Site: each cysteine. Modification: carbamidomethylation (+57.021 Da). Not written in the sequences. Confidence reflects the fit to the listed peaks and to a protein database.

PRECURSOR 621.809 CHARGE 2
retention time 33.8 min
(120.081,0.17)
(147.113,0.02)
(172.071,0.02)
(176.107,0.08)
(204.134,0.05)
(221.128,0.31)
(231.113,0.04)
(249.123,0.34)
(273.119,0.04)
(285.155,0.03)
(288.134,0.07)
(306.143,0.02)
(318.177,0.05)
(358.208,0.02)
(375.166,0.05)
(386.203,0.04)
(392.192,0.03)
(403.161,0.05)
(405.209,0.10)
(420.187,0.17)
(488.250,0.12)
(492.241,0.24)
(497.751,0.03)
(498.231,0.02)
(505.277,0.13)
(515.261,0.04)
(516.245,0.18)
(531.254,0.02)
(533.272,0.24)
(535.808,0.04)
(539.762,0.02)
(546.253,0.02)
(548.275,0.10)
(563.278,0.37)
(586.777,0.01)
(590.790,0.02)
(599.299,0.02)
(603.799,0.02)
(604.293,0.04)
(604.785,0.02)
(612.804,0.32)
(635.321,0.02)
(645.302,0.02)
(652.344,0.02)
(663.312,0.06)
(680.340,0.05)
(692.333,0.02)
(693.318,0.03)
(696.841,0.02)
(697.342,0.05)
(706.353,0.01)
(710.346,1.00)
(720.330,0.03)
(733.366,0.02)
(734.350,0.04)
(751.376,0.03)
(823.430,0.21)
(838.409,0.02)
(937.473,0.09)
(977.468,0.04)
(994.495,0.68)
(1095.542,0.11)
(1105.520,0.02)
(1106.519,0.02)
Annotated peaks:
147.113 → y1
204.134 → y2
318.177 → y3
405.209 → y4
492.241 → y5
563.278 → y6
710.346 → y7
823.430 → y8
937.473 → y9
994.495 → y10
497.751 → y10^2
1095.542 → y11
548.275 → y11^2
249.123 → b2
306.143 → b3
420.187 → b4
533.272 → b5
680.340 → b6
751.376 → b7
838.409 → b8
546.253 → y6-17
692.333 → y7-18
693.318 → y7-17
977.468 → y10-17
539.762 → y11-17^2
231.113 → b2-18
288.134 → b3-18
403.161 → b4-17
515.261 → b5-18
516.245 → b5-17
663.312 → b6-17
733.366 → b7-18
734.350 → b7-17
221.128 → a2
392.192 → a4
505.277 → a5
652.344 → a6
612.804 → p-18^2
172.071 → int GN
273.119 → int TGN
285.155 → int GNI
386.203 → int TGNI
120.081 → Imm-F
Top candidate: FTGNIFASSNGK, high
Modifications: none | Formula: C55H83N15O18 | Calculated mass: 1241.6041 Da | Intensity explained: 89% | Bond coverage: 11 of 11 | Precursor neutral mass: 1241.603 Da | Residues the ladder does not order: none

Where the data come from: Recorded for this sample: run type: standard. Fragmentation by HCD. Origin: chemical peptide synthesis.